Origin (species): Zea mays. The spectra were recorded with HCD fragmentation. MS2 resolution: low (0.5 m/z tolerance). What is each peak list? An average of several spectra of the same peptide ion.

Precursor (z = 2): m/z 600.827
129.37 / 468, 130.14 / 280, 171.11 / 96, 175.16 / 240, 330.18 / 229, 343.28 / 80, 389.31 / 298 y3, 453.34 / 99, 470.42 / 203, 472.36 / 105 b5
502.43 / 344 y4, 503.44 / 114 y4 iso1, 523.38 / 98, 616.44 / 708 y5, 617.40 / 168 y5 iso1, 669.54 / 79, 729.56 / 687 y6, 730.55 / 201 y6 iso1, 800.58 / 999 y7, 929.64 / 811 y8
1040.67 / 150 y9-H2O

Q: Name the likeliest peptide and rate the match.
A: AAEEALNLELK, probability 99%

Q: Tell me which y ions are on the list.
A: y3, y4, y5, y6, y7 and y8.

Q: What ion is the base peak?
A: The peak at m/z 800.58 belongs to y7, i.e. the last 7 residues (ALNLELK), charge 1+.